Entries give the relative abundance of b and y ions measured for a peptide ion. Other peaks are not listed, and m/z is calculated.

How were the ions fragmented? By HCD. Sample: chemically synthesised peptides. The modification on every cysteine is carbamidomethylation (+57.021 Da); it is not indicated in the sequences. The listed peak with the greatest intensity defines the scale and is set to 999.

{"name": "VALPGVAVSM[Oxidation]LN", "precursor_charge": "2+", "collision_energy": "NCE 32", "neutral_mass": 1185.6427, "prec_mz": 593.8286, "mz_values": [133.061, 171.113, 246.145, 284.197, 393.180, 438.271, 480.212, 579.281, 608.377, 650.318, 707.445, 903.460, 941.512], "intensity_values": [813, 999, 520, 321, 122, 140, 384, 100, 269, 143, 195, 670, 131], "ion": ["y1", "b2", "y2", "b3", "y3", "b5", "y4", "y5", "b7", "y6", "b8", "y9", "b10"]}

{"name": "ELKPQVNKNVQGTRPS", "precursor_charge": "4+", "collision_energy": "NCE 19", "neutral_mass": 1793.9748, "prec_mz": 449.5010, "mz_values": [106.050, 203.103, 230.629, 259.140, 323.169, 359.204, 372.704, 400.555, 460.251, 475.592, 493.773, 517.273, 518.290, 550.794, 555.985, 575.833, 600.328, 645.331, 712.884, 858.443], "intensity_values": [16, 38, 18, 31, 47, 39, 28, 32, 84, 17, 146, 999, 328, 667, 32, 195, 151, 93, 14, 19], "ion": ["y1", "y2", "y4++", "y5++", "y6++", "y3", "y7++", "y11+++", "y4", "y13+++", "y9++", "y5", "y14+++", "y10++", "y15+++", "b10++", "y11++", "y6", "y13++", "y8"]}

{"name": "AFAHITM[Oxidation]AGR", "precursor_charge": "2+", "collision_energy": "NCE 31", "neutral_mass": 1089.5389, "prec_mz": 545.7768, "mz_values": [175.119, 219.113, 232.140, 290.150, 303.178, 401.205, 427.209, 436.724, 450.213, 510.258, 540.293, 551.261, 641.341, 664.345, 788.376, 801.404, 872.441, 916.435], "intensity_values": [50, 440, 40, 50, 56, 999, 503, 564, 74, 232, 170, 749, 37, 693, 15, 255, 213, 16], "ion": ["y1", "b2", "y2", "b3", "y3", "y7++", "b4", "y8++", "y4", "y9++", "b5", "y5", "b6", "y6", "b7", "y7", "y8", "b9"]}

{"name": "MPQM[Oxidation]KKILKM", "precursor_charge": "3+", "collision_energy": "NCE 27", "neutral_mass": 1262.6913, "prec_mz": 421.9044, "mz_values": [150.058, 278.153, 391.237, 437.238, 454.277, 493.780, 504.321, 518.306, 557.827, 566.833, 873.469, 907.547, 986.553], "intensity_values": [61, 70, 18, 10, 16, 25, 16, 46, 63, 999, 9, 29, 12], "ion": ["y1", "y2", "y3", "b7++", "y7++", "b8++", "y4", "y8++", "b9++", "y9++", "b7", "y7", "b8"]}

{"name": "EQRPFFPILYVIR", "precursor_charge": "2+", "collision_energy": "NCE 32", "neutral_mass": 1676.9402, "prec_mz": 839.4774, "mz_values": [175.119, 258.108, 387.271, 414.210, 508.272, 550.335, 564.814, 632.876, 646.345, 695.880, 710.927, 774.956, 805.399, 873.556, 1015.536, 1020.624, 1128.620, 1167.693, 1264.745, 1291.683, 1390.752, 1503.836], "intensity_values": [205, 14, 22, 279, 24, 22, 87, 18, 43, 23, 53, 999, 42, 220, 45, 56, 79, 15, 547, 65, 52, 58], "ion": ["y1", "b2", "y3", "b3", "b8++", "y4", "b9++", "y10++", "b10++", "b11++", "y11++", "y12++", "b6", "y7", "b8", "y8", "b9", "y9", "y10", "b10", "b11", "b12"]}

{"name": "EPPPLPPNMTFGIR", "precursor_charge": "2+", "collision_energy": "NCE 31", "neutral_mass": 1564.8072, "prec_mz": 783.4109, "mz_values": [175.119, 227.103, 324.155, 468.242, 516.768, 593.341, 670.363, 718.890, 935.477, 1032.530, 1145.614, 1242.666, 1339.719], "intensity_values": [73, 47, 21, 61, 441, 19, 854, 82, 141, 999, 53, 331, 388], "ion": ["y1", "b2", "b3", "y8++", "y9++", "y5", "y12++", "y13++", "y8", "y9", "y10", "y11", "y12"]}

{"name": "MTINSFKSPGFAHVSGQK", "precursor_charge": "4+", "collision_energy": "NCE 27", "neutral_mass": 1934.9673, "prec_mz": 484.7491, "mz_values": [147.113, 233.095, 275.171, 328.180, 346.180, 363.698, 419.225, 463.914, 514.270, 518.293, 530.939, 547.254, 557.786, 568.634, 602.316, 621.833, 655.352, 695.367, 738.883, 795.905, 1027.532], "intensity_values": [175, 92, 25, 55, 21, 20, 82, 72, 84, 78, 162, 29, 114, 547, 999, 51, 74, 39, 62, 206, 36], "ion": ["y1", "b2", "y2", "y6++", "b3", "y7++", "y4", "y13+++", "y10++", "y5", "y15+++", "b5", "y11++", "y16+++", "y17+++", "y12++", "y6", "y13++", "y14++", "y15++", "y10"]}

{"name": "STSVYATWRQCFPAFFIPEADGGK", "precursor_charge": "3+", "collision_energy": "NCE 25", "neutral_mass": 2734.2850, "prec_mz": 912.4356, "mz_values": [147.113, 189.087, 261.156, 375.187, 376.183, 447.220, 467.237, 538.251, 624.817, 670.806, 673.315, 698.351, 744.340, 786.399, 828.385, 920.446, 933.468, 1013.486, 1064.010, 1080.522, 1080.536, 1099.528, 1151.573, 1181.060, 1248.626, 1487.674], "intensity_values": [107, 77, 123, 95, 61, 83, 277, 76, 239, 68, 999, 76, 58, 245, 75, 113, 332, 153, 146, 229, 229, 227, 101, 337, 470, 223], "ion": ["y1", "b2", "y3", "b4", "y4", "y5", "y9++", "b5", "y12++", "b11++", "y7", "y13++", "b12++", "y8", "b14++", "y16++", "y9", "y17++", "y18++", "b18++", "y10", "y19++", "y11", "y20++", "y12", "b12"]}

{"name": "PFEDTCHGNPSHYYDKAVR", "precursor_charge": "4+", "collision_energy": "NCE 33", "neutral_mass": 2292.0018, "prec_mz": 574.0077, "mz_values": [175.119, 237.163, 245.128, 274.187, 345.224, 374.171, 376.208, 444.171, 457.740, 460.519, 472.682, 473.319, 489.198, 514.874, 515.252, 526.270, 529.703, 568.595, 578.230, 588.346, 590.246, 602.278, 618.312, 621.746, 640.620, 675.333, 683.634, 690.275, 703.844, 732.657, 750.276, 751.410, 772.374, 852.389, 902.913, 914.473, 960.426, 1024.948, 1051.532, 1058.400, 1138.564, 1235.617], "intensity_values": [275, 14, 317, 27, 152, 99, 87, 30, 287, 84, 71, 646, 172, 23, 179, 372, 237, 71, 22, 511, 28, 209, 548, 80, 244, 133, 618, 63, 599, 845, 90, 999, 393, 180, 106, 795, 224, 30, 197, 80, 31, 122], "ion": ["y1", "y4++", "b2", "y2", "y3", "b3", "y6++", "b7++", "y7++", "b12+++", "b8++", "y4", "b4", "b13+++", "y13+++", "y8++", "b9++", "y14+++", "b10++", "y5", "b5", "y15+++", "y10++", "b11++", "y16+++", "y11++", "y17+++", "b12++", "y12++", "y18+++", "b6", "y6", "y13++", "y14++", "y15++", "y7", "y16++", "y17++", "y8", "b9", "y9", "y10"]}